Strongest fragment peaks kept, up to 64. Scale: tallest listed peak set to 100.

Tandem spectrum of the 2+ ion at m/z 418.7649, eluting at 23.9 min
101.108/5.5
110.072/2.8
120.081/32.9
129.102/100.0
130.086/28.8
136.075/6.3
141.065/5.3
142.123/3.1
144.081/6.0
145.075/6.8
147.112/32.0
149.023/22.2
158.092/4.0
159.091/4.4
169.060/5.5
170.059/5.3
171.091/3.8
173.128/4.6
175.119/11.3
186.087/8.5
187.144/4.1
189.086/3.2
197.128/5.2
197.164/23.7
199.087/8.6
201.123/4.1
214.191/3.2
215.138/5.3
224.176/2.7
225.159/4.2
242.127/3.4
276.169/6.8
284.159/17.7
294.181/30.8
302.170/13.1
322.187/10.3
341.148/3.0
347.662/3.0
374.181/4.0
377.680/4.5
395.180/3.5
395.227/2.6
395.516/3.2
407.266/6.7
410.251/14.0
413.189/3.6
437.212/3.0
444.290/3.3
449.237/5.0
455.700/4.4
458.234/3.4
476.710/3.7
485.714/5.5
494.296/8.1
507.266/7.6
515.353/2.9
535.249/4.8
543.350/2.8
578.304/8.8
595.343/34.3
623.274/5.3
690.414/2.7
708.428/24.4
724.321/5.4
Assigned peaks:
a1: 101.108
immonium F: 120.081
y1-H2O: 129.102
y1-NH3: 130.086
y1: 147.112
a2: 214.191
b2-H2O: 224.176
b2-NH3: 225.159
y2-H2O: 276.169
int. ITS-H2O: 284.159
y2: 294.181
int. ITS: 302.170
y3: 407.266
p-NH3(2+): 410.251
int. TSLF: 449.237
y4: 494.296
a5: 515.353
b5: 543.350
y5: 595.343
b6: 690.414
y6: 708.428
Top candidate: KITSLFK - low, 50% / KLTSLFK - low, 50%
I/L variants: identical fragment masses.

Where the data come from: Species sampled: Salmo salar. Sample conditions: material: blood serum. Digested with trypsin. MS2 spectra: HCD, acquired on Q Exactive.